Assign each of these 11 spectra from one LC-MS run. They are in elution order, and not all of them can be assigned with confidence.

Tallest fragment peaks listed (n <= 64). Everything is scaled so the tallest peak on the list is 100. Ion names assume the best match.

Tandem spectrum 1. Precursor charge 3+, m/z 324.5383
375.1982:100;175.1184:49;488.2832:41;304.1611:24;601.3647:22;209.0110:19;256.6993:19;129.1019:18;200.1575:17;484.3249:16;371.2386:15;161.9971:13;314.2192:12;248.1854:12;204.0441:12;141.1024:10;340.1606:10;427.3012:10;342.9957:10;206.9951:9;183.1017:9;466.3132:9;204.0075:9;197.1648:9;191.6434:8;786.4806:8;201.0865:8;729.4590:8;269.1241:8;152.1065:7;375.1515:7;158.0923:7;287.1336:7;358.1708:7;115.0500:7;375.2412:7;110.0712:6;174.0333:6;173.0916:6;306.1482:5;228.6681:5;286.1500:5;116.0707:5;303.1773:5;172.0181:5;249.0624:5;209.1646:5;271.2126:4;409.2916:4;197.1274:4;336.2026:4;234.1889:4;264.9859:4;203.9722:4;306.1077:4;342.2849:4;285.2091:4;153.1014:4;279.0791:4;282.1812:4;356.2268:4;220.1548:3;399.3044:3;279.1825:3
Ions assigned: 175.1184 [y1], 304.1611 [y2], 375.1982 [y3], 488.2832 [y4], 601.3647 [y5], 371.2386 [b2], 484.3249 [b3], 158.0923 [y1-NH3], 286.1500 [y2-H2O], 287.1336 [y2-NH3], 358.1708 [y3-NH3], 466.3132 [b3-H2O], 173.0916 [internal AE-CO], 201.0865 [internal AE], 356.2268 [internal K[GG]I]
Possible identities:
  KK[GG]ILAER, probability 0.50
  K[GG]KILAER, probability 0.50
The doubt is over which residue is modified.

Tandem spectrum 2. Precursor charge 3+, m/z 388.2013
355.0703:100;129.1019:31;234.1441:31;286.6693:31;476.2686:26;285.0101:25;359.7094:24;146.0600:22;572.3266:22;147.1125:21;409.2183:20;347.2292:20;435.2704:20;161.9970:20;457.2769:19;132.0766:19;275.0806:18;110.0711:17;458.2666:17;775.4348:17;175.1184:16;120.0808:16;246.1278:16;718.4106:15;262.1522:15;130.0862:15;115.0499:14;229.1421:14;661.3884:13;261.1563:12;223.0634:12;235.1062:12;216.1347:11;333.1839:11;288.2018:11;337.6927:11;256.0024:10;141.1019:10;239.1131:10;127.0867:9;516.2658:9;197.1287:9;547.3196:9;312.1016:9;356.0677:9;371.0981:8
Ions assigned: 147.1125 [y1], 234.1441 [y2], 347.2292 [y3], 476.2686 [y4], 718.4106 [y5], 359.7094 [y5²⁺], 775.4348 [y6], 275.0806 [b2], 129.1019 [y1-H2O], 130.0862 [y1-NH3], 216.1347 [y2-H2O], 458.2666 [y4-H2O], 516.2658 [y8-NH3²⁺]
Possible identities:
  NC[Carbamidomethyl]IGK[GG]ELSK, probability 0.99

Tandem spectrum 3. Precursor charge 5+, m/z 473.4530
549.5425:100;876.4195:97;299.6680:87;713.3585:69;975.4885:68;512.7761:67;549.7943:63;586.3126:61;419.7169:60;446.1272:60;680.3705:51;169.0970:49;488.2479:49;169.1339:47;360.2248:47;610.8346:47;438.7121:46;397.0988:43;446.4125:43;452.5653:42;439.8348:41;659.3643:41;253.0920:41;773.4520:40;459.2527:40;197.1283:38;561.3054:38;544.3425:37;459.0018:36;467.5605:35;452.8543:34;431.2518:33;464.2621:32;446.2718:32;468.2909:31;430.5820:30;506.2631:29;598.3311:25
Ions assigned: 360.2248 [y3], 598.3311 [y5], 299.6680 [y5²⁺], 713.3585 [y6], 876.4195 [y7], 438.7121 [y7²⁺], 975.4885 [y8], 488.2479 [y8²⁺], 586.3126 [y10²⁺], 439.8348 [y18⁵⁺], 169.0970 [b2], 468.2909 [internal PK[GG]K], 680.3705 [internal PK[GG]KPD]
Possible identities:
  APPK[GG]KPDSKEPVVYDTHVNK, probability 0.35
  APPKK[GG]PDSKEPVVYDTHVNK, probability 0.30
  APPKKPDSK[GG]EPVVYDTHVNK, probability 0.25
The doubt is over which residue is modified.

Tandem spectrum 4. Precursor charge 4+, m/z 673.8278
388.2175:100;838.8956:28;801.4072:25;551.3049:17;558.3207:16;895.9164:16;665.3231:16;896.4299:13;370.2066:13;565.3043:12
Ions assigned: 388.2175 [y4], 558.3207 [y6], 801.4072 [y8], 565.3043 [b8²⁺], 838.8956 [b14²⁺], 895.9164 [b15²⁺], 370.2066 [y4-H2O]
Possible identities:
  EK[GG]KKEC[Carbamidomethyl]LVSSSGNDNTENGLPGSK, probability 0.30
  EKK[GG]KEC[Carbamidomethyl]LVSSSGNDNTENGLPGSK, probability 0.30
  EKKK[GG]EC[Carbamidomethyl]LVSSSGNDNTENGLPGSK, probability 0.30
The doubt is over which residue is modified.

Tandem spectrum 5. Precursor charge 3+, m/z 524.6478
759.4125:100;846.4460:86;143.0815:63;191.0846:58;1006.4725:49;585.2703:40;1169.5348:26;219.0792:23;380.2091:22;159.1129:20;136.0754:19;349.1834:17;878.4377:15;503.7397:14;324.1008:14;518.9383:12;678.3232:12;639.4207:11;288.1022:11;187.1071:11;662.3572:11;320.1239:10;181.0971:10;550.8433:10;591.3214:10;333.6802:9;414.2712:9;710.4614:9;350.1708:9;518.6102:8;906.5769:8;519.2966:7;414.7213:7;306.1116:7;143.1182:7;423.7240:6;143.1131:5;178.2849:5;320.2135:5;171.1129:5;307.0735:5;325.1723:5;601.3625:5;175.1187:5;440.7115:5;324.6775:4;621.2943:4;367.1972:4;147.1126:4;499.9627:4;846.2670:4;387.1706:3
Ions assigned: 147.1126 [y1], 159.1129 [y3²⁺], 414.2712 [y4], 639.4207 [y6], 320.2135 [y6²⁺], 710.4614 [y7], 906.5769 [y9], 550.8433 [y11²⁺], 601.3625 [y12²⁺], 333.6802 [b5²⁺], 324.6775 [b5-H2O²⁺], 325.1723 [b5-NH3²⁺]
Possible identities:
  QK[GG]TPPPVAPKPAVK, probability 0.90

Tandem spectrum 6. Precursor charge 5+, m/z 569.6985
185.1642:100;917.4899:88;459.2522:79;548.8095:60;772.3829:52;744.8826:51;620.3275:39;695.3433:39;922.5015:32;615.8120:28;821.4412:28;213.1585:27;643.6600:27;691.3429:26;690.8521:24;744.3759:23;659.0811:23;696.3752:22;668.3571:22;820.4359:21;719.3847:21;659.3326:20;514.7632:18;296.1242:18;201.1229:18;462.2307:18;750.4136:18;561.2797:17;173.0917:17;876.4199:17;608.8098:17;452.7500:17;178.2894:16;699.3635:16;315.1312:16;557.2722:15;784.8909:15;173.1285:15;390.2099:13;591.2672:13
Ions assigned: 620.3275 [y5], 719.3847 [y6], 820.4359 [y7], 917.4899 [y8], 459.2522 [y8²⁺], 615.8120 [y11²⁺], 772.3829 [y14²⁺], 643.6600 [y18³⁺], 213.1585 [b2], 514.7632 [y9-H2O²⁺], 185.1642 [a2], 173.1285 [internal LS-CO], 201.1229 [internal LS], 315.1312 [internal AEN], 390.2099 [internal K[GG]F], 561.2797 [internal NK[GG]FG]
Possible identities:
  VIAENK[GG]FGLSKPSEPSEPTVTKEDK, probability 0.70
  VIAENKFGLSK[GG]PSEPSEPTVTKEDK, probability 0.20
The doubt is over which residue is modified.

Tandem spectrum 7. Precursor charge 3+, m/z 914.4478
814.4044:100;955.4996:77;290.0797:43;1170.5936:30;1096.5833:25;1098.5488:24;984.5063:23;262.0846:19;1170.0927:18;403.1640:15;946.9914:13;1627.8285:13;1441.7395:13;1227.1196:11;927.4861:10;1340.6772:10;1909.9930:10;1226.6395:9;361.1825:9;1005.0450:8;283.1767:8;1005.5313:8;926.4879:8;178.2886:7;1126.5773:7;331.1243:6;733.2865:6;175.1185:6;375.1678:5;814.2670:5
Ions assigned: 175.1185 [y1], 361.1825 [y3], 814.4044 [y7], 927.4861 [y8], 984.5063 [y9], 1098.5488 [y10], 1340.6772 [y11], 1441.7395 [y12], 1627.8285 [y13], 1909.9930 [y16], 955.4996 [y16²⁺], 1005.0450 [y17²⁺], 1170.0927 [y20²⁺], 1226.6395 [y21²⁺], 290.0797 [b2], 403.1640 [b3], 733.2865 [b6], 1126.5773 [b19²⁺], 946.9914 [y16-NH3²⁺], 262.0846 [a2], 375.1678 [a3], 283.1767 [internal PGK], 331.1243 [internal SEN], 1170.5936 [y20²⁺+i]
Possible identities:
  C[Carbamidomethyl]EISENVPGKWTK[GG]NGLPVQEGER, probability 0.98

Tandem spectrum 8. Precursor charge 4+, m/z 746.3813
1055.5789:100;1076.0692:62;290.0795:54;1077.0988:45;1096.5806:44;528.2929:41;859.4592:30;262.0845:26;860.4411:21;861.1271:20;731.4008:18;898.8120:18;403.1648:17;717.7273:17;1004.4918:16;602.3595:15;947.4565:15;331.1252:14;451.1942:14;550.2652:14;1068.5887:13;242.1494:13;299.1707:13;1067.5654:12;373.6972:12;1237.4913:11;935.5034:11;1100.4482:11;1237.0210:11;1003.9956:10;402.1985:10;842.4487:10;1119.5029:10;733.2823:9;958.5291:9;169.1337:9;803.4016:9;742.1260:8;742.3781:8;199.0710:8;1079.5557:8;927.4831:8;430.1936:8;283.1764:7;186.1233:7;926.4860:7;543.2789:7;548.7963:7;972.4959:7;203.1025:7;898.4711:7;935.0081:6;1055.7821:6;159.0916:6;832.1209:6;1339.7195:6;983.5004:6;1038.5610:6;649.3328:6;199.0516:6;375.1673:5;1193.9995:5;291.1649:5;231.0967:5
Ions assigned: 602.3595 [y5], 731.4008 [y6], 859.4592 [y7], 958.5291 [y8], 1055.5789 [y9], 528.2929 [y9²⁺], 1339.7195 [y12], 935.0081 [y15²⁺], 1076.0692 [y18²⁺], 717.7273 [y18³⁺], 898.4711 [y23³⁺], 290.0795 [b2], 403.1648 [b3], 733.2823 [b6], 842.4487 [y7-NH3], 1038.5610 [y9-NH3], 926.4860 [y15-NH3²⁺], 1067.5654 [y18-NH3²⁺], 1003.9956 [b17-H2O²⁺], 1004.4918 [b17-NH3²⁺], 262.0845 [a2], 375.1673 [a3], 742.1260 [precursor-NH3⁴⁺], 186.1233 [internal GK], 283.1764 [internal PGK], 331.1252 [internal SEN], 430.1936 [internal SENV], 159.0916 [imm W], 742.3781 [precursor-NH3⁴⁺+i], 898.8120 [y23³⁺+i], 935.5034 [y15²⁺+i]
Possible identities:
  C[Carbamidomethyl]EISENVPGKWTK[GG]NGLPVQEGERLK, probability 0.65
  C[Carbamidomethyl]EISENVPGK[GG]WTKNGLPVQEGERLK, probability 0.25
The doubt is over which residue is modified.

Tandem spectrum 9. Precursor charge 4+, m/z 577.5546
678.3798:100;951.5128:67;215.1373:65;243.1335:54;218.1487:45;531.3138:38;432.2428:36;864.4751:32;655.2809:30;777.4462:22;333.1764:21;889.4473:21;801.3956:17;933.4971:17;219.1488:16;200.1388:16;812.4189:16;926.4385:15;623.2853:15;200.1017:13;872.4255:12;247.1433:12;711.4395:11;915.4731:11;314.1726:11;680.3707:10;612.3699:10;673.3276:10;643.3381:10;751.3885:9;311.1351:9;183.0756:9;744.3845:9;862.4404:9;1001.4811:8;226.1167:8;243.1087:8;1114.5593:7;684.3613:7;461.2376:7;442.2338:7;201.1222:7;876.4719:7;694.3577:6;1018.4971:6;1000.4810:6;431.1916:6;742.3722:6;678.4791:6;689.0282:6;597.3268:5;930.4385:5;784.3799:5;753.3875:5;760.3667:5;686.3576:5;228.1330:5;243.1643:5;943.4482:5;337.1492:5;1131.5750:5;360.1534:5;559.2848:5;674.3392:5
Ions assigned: 218.1487 [y2], 333.1764 [y3], 432.2428 [y4], 531.3138 [y5], 678.3798 [y6], 777.4462 [y7], 864.4751 [y8], 951.5128 [y9], 597.3268 [y10²⁺], 812.4189 [y14²⁺], 876.4719 [y15²⁺], 933.4971 [y16²⁺], 689.0282 [y18³⁺], 243.1335 [b2], 314.1726 [b3], 442.2338 [b4], 684.3613 [b6], 1114.5593 [b10], 200.1388 [y2-H2O], 201.1222 [y2-NH3], 215.1373 [a2], 200.1017 [internal AQ], 219.1488 [internal VF-CO], 243.1087 [internal QN], 247.1433 [internal VF], 360.1534 [internal PFD], 431.1916 [internal PFDA], 461.2376 [internal FVVD], 673.3276 [internal PFDAK[GG]]
Possible identities:
  IEAQNKPFDAK[GG]SSVFVVDAK, probability 0.99

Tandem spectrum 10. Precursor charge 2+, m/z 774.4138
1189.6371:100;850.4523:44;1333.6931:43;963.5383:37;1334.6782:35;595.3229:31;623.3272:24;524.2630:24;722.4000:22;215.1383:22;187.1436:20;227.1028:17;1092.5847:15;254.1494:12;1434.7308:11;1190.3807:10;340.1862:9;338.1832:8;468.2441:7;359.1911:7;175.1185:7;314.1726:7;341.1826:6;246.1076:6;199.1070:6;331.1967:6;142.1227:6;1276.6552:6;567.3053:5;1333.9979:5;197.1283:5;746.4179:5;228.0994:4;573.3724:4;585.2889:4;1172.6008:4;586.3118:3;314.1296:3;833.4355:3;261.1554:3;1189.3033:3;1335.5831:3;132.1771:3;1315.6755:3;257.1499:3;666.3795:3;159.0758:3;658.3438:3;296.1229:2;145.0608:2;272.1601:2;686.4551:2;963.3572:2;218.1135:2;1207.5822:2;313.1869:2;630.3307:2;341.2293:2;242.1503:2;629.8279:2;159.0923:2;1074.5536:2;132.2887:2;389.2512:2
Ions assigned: 175.1185 [y1], 338.1832 [y2], 524.2630 [y3], 623.3272 [y4], 722.4000 [y5], 850.4523 [y6], 963.5383 [y7], 1092.5847 [y8], 1189.6371 [y9], 595.3229 [y9²⁺], 1276.6552 [y10], 1333.6931 [y11], 1434.7308 [y12], 215.1383 [b2], 272.1601 [b3], 359.1911 [b4], 585.2889 [b6], 833.4355 [y6-NH3], 1074.5536 [y8-H2O], 1172.6008 [y9-NH3], 586.3118 [y9-H2O²⁺], 629.8279 [y10-H2O²⁺], 630.3307 [y10-NH3²⁺], 1315.6755 [y11-H2O], 658.3438 [y11-H2O²⁺], 197.1283 [b2-H2O], 254.1494 [b3-H2O], 341.1826 [b4-H2O], 187.1436 [a2], 331.1967 [a4], 145.0608 [internal GS], 159.0758 [internal TG], 199.1070 [internal PE-CO], 227.1028 [internal PE], 228.0994 [internal TGS-H2O], 242.1503 [internal IQ], 246.1076 [internal TGS], 340.1862 [internal PEI], 468.2441 [internal PEIQ], 666.3795 [internal PEIQVV], 159.0923 [imm W]
Possible identities:
  ITGSPEIQVVWYR, probability 0.99

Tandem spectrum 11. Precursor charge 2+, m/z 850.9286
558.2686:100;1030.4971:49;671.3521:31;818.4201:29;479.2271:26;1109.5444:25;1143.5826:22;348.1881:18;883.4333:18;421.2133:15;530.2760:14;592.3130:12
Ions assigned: 818.4201 [y5], 1030.4971 [y7], 1143.5826 [y8], 558.2686 [b5], 671.3521 [b6], 883.4333 [b8], 530.2760 [a5]
Possible identities:
  AC[Carbamidomethyl]VQVLDPK[GG]SQWR, probability 0.85

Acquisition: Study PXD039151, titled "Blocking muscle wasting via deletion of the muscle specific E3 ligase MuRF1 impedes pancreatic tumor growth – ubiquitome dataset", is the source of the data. The specimen is from Mus musculus. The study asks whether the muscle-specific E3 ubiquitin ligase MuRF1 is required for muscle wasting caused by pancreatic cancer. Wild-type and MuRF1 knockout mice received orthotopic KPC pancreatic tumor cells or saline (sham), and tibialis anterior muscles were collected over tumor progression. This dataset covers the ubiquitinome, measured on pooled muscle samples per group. Conditions of this sample: material: tibialis anterior muscle (pooled); extract: diGly (K-ε-GG) ubiquitin remnant peptide enrichment. Cleaved with trypsin. Instrument used: Orbitrap Fusion Lumos. Fragmentation used: HCD.